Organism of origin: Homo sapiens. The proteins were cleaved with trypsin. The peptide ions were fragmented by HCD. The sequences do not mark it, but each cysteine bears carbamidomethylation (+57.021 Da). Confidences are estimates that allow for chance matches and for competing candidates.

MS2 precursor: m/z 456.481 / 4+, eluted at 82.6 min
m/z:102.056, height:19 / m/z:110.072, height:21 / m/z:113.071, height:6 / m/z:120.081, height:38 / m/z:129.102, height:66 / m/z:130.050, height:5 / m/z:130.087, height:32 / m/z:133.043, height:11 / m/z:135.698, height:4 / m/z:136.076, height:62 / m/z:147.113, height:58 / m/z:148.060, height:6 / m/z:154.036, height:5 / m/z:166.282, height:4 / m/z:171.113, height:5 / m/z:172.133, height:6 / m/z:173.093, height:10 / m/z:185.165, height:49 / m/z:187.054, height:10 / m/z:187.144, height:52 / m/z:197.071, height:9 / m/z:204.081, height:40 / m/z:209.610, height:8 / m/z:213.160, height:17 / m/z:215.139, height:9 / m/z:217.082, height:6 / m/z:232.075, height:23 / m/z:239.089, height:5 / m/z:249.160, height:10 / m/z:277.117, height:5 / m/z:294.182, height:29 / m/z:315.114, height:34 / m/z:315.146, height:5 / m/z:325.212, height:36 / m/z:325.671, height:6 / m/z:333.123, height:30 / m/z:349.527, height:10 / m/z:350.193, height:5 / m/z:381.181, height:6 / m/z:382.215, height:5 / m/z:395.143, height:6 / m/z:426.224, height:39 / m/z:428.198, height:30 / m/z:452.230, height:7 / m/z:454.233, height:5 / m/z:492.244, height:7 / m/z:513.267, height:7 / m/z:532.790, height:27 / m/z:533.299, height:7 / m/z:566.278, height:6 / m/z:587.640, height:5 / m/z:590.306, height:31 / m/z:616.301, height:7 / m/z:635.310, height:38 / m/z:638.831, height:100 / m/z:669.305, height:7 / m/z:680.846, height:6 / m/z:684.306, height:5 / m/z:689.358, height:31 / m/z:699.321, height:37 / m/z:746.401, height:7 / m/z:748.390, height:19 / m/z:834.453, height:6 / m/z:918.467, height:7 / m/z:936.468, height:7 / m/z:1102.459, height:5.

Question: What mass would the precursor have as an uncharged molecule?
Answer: The value is 1821.895 Da, the product of (m/z − 1.00728) and 4.

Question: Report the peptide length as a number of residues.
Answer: Length: 15 residues.

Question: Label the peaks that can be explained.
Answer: 102.056 Imm-E, 120.081 Imm-F, 129.102 y1-H2O, 130.087 y1-NH3, 133.043 a1, 147.113 y1, 173.093 internal AT, 187.144 internal TI-CO, 204.081 a2, 215.139 internal TI, 232.075 b2, 277.117 internal EF, 294.182 y2, 315.114 b3-H2O, 333.123 b3, 426.224 y10 3+, 428.198 b4-H2O, 452.230 prec-NH3 4+, 532.790 y8 2+, 590.306 y9 2+, 638.831 y10 2+, 680.846 y11-NH3 2+, 689.358 y11 2+

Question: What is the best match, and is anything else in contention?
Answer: CATITPDEKRVEEFK
How sure: 0.99

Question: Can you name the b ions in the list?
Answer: b2 and b3.